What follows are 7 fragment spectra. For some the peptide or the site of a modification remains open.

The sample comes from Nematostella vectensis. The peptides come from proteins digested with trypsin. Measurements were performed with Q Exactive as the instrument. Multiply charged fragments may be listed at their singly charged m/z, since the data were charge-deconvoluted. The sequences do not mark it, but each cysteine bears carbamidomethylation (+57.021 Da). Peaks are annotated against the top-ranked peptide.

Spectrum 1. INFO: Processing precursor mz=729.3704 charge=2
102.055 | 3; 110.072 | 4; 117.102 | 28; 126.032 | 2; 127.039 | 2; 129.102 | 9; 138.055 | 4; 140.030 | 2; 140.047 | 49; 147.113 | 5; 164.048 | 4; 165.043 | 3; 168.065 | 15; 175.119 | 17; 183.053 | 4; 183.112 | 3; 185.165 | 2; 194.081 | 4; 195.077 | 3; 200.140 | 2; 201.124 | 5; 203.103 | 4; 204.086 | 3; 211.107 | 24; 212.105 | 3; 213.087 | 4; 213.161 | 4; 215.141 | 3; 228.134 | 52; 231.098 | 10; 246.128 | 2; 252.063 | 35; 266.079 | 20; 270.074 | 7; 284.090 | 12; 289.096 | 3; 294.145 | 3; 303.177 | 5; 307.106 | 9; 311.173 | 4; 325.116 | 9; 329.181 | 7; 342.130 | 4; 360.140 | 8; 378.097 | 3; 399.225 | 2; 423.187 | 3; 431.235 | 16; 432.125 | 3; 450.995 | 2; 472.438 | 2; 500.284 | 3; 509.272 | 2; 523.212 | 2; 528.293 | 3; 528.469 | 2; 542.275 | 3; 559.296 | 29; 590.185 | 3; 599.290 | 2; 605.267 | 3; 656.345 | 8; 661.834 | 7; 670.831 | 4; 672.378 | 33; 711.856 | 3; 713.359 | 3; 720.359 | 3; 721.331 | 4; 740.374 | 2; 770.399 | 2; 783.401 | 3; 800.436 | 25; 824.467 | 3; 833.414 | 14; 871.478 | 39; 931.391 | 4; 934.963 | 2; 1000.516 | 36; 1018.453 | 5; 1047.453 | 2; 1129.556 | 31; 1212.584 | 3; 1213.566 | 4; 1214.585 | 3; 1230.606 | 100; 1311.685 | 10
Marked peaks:
- 175.119: y1
- 303.177: y2
- 431.235: y3
- 559.296: y4
- 672.378: y5
- 800.436: y6
- 871.478: y7
- 1000.516: y8
- 1129.556: y9
- 1230.606: y10
- 228.134: b2
- 329.181: b3
- 670.831: y11-H2O^2
- 211.107: b2-NH3
- 311.173: b3-H2O
- 200.140: a2
- 720.359: precursor-H2O^2
- 203.103: internal TE-CO
- 213.087: internal TE-H2O
- 231.098: internal TE
- 342.130: internal TEE-H2O
- 360.140: internal TEE
- 102.055: imm(E)
Best hit: VQTEEAQLQQQR
Probability correct: 99%

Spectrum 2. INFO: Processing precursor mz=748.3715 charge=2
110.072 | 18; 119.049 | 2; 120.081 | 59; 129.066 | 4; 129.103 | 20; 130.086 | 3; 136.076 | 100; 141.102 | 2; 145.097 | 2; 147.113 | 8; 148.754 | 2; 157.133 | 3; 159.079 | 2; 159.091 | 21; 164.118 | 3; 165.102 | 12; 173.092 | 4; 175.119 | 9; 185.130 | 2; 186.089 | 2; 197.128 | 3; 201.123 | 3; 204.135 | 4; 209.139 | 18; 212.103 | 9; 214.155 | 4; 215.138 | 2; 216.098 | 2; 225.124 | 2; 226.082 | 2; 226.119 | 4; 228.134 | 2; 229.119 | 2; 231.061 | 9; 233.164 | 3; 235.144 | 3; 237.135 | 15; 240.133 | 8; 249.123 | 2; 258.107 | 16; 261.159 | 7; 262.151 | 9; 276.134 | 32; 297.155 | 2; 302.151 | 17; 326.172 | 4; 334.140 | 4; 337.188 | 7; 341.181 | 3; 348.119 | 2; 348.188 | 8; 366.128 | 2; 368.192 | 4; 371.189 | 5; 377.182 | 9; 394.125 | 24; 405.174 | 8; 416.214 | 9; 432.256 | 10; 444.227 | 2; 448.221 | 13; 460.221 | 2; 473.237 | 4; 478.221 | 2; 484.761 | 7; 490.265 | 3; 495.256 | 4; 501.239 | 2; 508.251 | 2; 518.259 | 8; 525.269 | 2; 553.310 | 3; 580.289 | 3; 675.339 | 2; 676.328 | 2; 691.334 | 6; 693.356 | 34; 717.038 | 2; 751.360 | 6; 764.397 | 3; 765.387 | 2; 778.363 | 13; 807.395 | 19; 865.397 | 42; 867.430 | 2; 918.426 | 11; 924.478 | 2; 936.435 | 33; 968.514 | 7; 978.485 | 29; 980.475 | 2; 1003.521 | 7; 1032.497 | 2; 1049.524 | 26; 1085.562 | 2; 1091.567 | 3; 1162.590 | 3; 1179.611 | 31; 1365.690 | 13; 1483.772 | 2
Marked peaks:
- 175.119: y1
- 432.256: y4
- 691.334: y7
- 778.363: y8
- 865.397: y9
- 978.485: y10
- 1091.567: y11
- 129.066: b2
- 258.107: b3
- 405.174: b4
- 518.259: b5
- 675.339: y13-H2O^2
- 377.182: a4
- 490.265: a5
- 334.140: internal GEF
- 120.081: imm(F)
Best hit: AGEFLLSSGSDGTVR
Probability correct: 99%

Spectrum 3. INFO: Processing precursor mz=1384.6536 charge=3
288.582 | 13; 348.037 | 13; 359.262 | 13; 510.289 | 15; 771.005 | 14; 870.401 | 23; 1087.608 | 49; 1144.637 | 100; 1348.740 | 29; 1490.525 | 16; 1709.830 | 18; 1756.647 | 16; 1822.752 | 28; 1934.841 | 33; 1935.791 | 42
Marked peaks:
- 359.262: y3
- 1087.608: y10
- 1144.637: y11
- 1348.740: y13
- 1934.841: b17
- 510.289: internal PILAD
Best hit: ADQINHMEGNNSTDFFLPILADCEAGFGGPLNAFELVK
Probability correct: 60%

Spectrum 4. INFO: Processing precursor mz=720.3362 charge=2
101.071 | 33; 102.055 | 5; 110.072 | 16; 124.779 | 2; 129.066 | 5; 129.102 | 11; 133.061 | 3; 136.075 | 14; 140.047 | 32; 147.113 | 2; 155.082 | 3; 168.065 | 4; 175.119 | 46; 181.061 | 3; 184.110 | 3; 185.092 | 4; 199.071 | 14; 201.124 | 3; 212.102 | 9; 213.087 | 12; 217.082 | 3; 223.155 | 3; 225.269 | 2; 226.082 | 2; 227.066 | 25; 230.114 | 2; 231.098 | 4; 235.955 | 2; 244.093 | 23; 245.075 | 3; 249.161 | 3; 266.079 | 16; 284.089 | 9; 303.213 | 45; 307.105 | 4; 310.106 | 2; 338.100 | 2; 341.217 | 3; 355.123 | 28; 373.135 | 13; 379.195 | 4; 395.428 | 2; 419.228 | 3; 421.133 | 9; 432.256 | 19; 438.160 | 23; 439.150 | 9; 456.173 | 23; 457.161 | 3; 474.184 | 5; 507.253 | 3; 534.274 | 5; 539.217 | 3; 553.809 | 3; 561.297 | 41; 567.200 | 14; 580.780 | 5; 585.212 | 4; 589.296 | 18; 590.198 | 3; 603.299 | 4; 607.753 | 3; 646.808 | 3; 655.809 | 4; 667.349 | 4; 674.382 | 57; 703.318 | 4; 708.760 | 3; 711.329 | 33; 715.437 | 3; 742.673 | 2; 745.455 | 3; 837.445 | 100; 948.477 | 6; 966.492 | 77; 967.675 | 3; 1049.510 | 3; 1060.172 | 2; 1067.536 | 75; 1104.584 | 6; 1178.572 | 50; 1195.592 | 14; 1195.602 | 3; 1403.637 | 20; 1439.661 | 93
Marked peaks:
- 175.119: y1
- 303.213: y2
- 432.256: y3
- 561.297: y4
- 674.382: y5
- 837.445: y6
- 419.228: y6^2
- 966.492: y7
- 1067.536: y8
- 534.274: y8^2
- 1195.592: y9
- 655.809: y10^2
- 245.075: b2
- 373.135: b3
- 474.184: b4
- 948.477: y7-H2O
- 1049.510: y8-H2O
- 1178.572: y9-NH3
- 589.296: y9-H2O^2
- 646.808: y10-H2O^2
- 227.066: b2-H2O
- 355.123: b3-H2O
- 456.173: b4-H2O
- 457.161: b4-NH3
- 585.212: b5-H2O
- 102.055: a1
- 217.082: a2
- 711.329: precursor-H2O^2
- 1439.661: precursor
- 212.102: internal QT-H2O
- 213.087: internal TE-H2O
- 230.114: internal QT
- 231.098: internal TE
- 244.093: internal DQ
- 101.071: imm(Q)
- 136.075: imm(Y)
Best hit: EDQTEYLEEKR
Probability correct: 99%

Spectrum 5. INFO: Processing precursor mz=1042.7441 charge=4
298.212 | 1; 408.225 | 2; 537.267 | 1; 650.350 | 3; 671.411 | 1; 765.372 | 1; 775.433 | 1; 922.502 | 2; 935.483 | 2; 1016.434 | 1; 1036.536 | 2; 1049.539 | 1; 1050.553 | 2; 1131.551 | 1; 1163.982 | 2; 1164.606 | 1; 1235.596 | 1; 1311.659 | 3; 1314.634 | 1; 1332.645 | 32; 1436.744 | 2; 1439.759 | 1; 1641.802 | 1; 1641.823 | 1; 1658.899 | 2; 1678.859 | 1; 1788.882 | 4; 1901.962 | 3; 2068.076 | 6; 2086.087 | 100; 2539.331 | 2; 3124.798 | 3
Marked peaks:
- 1049.539: y10
- 1235.596: y12
- 1332.645: y13
- 1131.551: b10
- 1314.634: y13-H2O
Best hit: IVALPECFNSPYGTQYFKDYAEEIPGESSNMLAEVAK
Probability correct: 60%

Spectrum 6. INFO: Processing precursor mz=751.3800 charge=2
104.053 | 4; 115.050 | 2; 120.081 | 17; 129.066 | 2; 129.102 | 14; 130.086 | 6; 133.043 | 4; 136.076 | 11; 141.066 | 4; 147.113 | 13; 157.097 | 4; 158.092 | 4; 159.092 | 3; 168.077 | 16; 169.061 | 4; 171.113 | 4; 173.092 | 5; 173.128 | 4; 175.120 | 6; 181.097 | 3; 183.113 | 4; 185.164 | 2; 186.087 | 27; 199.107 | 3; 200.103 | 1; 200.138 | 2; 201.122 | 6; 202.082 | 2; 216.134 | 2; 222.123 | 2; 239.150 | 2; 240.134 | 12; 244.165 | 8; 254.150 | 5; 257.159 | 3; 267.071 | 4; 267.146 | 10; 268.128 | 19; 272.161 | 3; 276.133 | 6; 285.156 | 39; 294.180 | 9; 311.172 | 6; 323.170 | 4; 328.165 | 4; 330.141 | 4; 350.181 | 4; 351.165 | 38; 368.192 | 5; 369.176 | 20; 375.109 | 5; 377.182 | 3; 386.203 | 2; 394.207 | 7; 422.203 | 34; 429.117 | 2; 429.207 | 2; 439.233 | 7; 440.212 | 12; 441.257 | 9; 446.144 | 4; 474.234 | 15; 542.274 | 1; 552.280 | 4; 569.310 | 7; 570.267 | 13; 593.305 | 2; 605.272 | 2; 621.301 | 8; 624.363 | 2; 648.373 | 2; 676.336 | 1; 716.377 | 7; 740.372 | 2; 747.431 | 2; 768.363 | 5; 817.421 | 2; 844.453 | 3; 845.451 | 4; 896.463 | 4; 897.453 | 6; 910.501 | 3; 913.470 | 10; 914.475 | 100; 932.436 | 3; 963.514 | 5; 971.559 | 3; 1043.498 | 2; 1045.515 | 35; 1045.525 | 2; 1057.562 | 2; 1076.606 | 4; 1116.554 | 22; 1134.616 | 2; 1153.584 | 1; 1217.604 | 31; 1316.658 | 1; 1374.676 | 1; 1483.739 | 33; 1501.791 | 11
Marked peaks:
- 147.113: y1
- 294.180: y2
- 569.310: y4
- 716.377: y5
- 817.421: y6
- 914.475: y7
- 1045.515: y8
- 1116.554: y9
- 1217.604: y10
- 1316.658: y11
- 186.087: b2
- 285.156: b3
- 386.203: b4
- 129.102: y1-H2O
- 130.086: y1-NH3
- 552.280: y4-NH3
- 896.463: y7-H2O
- 897.453: y7-NH3
- 168.077: b2-H2O
- 169.061: b2-NH3
- 267.146: b3-H2O
- 268.128: b3-NH3
- 368.192: b4-H2O
- 369.176: b4-NH3
- 439.233: b5-H2O
- 440.212: b5-NH3
- 570.267: b6-H2O
- 768.363: b8-H2O
- 1043.498: b10-H2O
- 158.092: a2
- 257.159: a3
- 157.097: internal GV
- 171.113: internal PT-CO
- 173.092: internal TA
- 173.128: internal VT-CO
- 181.097: internal PT-H2O
- 183.113: internal VT-H2O
- 199.107: internal PT
- 201.122: internal VT
- 254.150: internal VTA-H2O
- 272.161: internal VTA
- 276.133: internal FQ
- 377.182: internal TFQ
- 474.234: internal PTFQ
- 621.301: internal PTFQF
- 104.053: imm(M)
- 120.081: imm(F)
Best hit: QGVTAMPTFQFFK
Probability correct: 99%

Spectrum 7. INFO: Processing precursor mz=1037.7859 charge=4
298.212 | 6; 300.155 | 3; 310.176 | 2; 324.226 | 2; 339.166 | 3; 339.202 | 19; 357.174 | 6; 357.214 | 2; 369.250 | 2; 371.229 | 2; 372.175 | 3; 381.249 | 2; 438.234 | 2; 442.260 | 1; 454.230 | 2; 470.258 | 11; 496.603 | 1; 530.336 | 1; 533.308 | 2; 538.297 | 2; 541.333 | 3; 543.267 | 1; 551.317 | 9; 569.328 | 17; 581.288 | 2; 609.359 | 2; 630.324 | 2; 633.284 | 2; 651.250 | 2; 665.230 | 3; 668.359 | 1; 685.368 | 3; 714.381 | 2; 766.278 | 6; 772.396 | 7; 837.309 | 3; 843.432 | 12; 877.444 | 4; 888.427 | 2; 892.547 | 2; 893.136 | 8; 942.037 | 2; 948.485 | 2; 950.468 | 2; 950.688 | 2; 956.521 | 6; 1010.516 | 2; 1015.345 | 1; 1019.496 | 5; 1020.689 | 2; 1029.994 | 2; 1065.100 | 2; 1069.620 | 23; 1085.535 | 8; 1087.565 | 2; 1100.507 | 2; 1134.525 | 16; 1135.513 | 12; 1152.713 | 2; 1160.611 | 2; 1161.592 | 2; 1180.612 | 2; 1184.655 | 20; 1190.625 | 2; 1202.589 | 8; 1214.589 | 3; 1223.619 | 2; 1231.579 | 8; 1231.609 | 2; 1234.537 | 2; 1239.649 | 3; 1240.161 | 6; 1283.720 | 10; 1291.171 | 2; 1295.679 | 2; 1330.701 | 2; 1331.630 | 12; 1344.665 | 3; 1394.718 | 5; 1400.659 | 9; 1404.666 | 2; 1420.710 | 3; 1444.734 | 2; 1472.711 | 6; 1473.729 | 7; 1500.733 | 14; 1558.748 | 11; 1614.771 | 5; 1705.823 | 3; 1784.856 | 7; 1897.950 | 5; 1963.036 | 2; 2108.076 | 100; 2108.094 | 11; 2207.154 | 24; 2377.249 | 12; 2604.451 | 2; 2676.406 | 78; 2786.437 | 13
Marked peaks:
- 310.176: y2
- 438.234: y3
- 551.317: y4
- 714.381: y5
- 877.444: y6
- 948.485: y7
- 1085.535: y8
- 543.267: y8^2
- 1214.589: y9
- 1400.659: y10
- 1614.771: y12
- 1784.856: y14
- 1897.950: y15
- 2108.076: y17
- 2207.154: y18
- 1160.611: y19^2
- 2377.249: y20
- 1239.649: y21^2
- 2676.406: y23
- 298.212: b3
- 369.250: b4
- 630.324: b6
- 1019.496: b9
- 1134.525: b10
- 1231.579: b11
- 1344.665: b12
- 1472.711: b13
- 533.308: y4-H2O
- 1180.612: y20-NH3^2
- 2786.437: y24-H2O
- 300.155: internal PTT
- 324.226: internal PLL
- 339.202: internal PLQ
- 357.174: internal PTTG
- 357.214: internal AIAT
- 371.229: internal TGLV
- 381.249: internal PLLG
- 454.230: internal QDPL
- 470.258: internal PTTGL
- 569.328: internal PTTGLV
- 609.359: internal PLLGID
Best hit: LAIATCFNQDPLQPTTGLVPLLGIDVWEHAYYLQYK
Probability correct: 99%